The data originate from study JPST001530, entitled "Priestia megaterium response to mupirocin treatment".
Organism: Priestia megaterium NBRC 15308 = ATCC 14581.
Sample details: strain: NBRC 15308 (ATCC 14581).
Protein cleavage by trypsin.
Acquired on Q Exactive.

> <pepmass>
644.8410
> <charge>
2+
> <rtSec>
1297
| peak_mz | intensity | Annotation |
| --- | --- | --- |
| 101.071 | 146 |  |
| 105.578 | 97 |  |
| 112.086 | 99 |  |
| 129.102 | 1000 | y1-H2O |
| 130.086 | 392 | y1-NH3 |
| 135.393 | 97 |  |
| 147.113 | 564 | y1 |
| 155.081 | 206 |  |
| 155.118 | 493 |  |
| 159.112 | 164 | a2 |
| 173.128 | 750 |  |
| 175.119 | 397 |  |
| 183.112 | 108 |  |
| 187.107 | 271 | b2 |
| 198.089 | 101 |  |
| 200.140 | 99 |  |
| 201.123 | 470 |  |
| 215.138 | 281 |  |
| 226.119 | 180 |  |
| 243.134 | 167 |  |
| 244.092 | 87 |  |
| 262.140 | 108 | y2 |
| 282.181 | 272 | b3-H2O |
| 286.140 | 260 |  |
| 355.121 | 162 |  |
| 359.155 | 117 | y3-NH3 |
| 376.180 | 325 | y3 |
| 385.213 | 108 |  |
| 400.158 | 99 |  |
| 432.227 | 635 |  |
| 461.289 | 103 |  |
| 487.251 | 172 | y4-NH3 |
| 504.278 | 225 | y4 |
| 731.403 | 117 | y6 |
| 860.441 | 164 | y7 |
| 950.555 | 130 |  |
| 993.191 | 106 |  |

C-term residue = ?
Residue: lysine (K).

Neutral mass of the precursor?
Taking the proton mass 1.00728 off the m/z and then multiplying by 2 gives 1287.667 Da.

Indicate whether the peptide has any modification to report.
No modification to report.

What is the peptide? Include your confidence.
VSLEENIKNDK
Conf.: 99%

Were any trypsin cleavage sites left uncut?
Total missed: 1 (after K8).

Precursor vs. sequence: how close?
The m/z calculates to 644.8408, so the error is +0.3 ppm.

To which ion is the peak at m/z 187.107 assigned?
The peak at m/z 187.107 comes from b2, that is, the first 2 residues (VS), charge 1+.